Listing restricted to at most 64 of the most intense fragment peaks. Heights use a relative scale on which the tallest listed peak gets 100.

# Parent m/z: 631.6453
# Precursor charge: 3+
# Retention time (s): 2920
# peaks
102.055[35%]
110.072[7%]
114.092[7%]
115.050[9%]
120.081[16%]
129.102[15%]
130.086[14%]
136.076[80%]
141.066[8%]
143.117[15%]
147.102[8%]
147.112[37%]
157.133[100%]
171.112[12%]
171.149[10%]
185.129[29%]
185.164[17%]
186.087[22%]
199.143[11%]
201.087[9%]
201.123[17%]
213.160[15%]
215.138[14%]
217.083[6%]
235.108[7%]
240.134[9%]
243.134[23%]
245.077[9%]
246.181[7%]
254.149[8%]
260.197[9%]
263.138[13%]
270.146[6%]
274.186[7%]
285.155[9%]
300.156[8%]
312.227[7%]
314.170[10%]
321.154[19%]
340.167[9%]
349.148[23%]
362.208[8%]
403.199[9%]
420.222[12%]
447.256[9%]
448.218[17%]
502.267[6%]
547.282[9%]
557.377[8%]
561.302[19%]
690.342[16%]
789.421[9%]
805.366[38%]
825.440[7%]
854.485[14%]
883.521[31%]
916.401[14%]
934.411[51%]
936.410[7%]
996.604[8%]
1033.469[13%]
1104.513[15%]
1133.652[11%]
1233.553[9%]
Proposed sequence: GGAYVVLEAVEDENSNVK (0.99)
Elemental formula: C81H129N21O31 | Precursor mass error: -1.2 ppm | Share of listed intensity explained: 51% | Backbone bonds with an ion: 15 of 17 | Order not shown by the fragments: S15-N16
Interpreted peaks: Imm-E (102.055) | b2 (115.050) | y1-18 (129.102) | y1-17 (130.086) | Imm-Y (136.076) | y1 (147.112) | b3 (186.087) | y2 (246.181) | int. EAV (300.156) | int. VVL (312.227) | int. LEA (314.170) | a4 (321.154) | b4 (349.148) | int. YVV (362.208) | a5 (420.222) | y4 (447.256) | b5 (448.218) | b6 (547.282) | y5 (561.302) | y6 (690.342) | b8 (789.421) | y7 (805.366) | y8-18 (916.401) | y8 (934.411) | y9 (1033.469) | y10 (1104.513) | y11 (1233.553)

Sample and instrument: Enzymatic digestion was performed using trypsin. Data were collected with HCD fragmentation on Q Exactive HF.